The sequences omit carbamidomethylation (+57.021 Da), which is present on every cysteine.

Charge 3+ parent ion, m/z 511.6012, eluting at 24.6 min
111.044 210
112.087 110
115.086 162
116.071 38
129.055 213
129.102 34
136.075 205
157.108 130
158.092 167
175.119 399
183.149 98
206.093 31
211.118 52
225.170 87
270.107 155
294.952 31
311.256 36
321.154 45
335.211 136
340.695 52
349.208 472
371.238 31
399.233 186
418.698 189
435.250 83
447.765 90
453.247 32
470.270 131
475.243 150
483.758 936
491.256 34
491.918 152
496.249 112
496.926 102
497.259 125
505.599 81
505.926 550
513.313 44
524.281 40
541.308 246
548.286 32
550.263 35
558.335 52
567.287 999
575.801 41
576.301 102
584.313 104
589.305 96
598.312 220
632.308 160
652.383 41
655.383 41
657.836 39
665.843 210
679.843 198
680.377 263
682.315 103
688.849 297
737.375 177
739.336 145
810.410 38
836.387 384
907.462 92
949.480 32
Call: RLEAARPGDAGTYR (confidence 99%)
Mods: none; Elemental formula: C64H105N23O21; Calculated monoisotopic mass: 1531.7855 Da; Error: -2.5 ppm; Intensity explained: 73%; Organism: Homo sapiens
What each peak is:
111.044 210 n/a
112.087 110 Imm-R-17
115.086 162 n/a
116.071 38 n/a
129.055 213 n/a
129.102 34 n/a
136.075 205 Imm-Y
157.108 130 y1-18
158.092 167 y1-17
175.119 399 y1
183.149 98 n/a
206.093 31 n/a
211.118 52 n/a
225.170 87 n/a
270.107 155 internal PGD
294.952 31 n/a
311.256 36 n/a
321.154 45 y2-17
335.211 136 n/a
340.695 52 b6-17^2
349.208 472 b6^2
371.238 31 a3
399.233 186 b3
418.698 189 y8^2
435.250 83 n/a
447.765 90 n/a
453.247 32 b4-17
470.270 131 b4
475.243 150 b9-17^2
483.758 936 b9^2
491.256 34 n/a
491.918 152 n/a
496.249 112 y4
496.926 102 n/a
497.259 125 n/a
505.599 81 parent-18^3
505.926 550 parent-17^3
513.313 44 a5
524.281 40 b5-17
541.308 246 b5
548.286 32 n/a
550.263 35 y5-17
558.335 52 n/a
567.287 999 y5
575.801 41 n/a
576.301 102 n/a
584.313 104 n/a
589.305 96 b12-18^2
598.312 220 b12^2
632.308 160 y12^2
652.383 41 n/a
655.383 41 n/a
657.836 39 n/a
665.843 210 n/a
679.843 198 b13^2
680.377 263 b6-17
682.315 103 y6
688.849 297 y13^2
737.375 177 n/a
739.336 145 y7
810.410 38 n/a
836.387 384 y8
907.462 92 n/a
949.480 32 b9-17

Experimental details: Species: Homo sapiens. Fragmentation = HCD.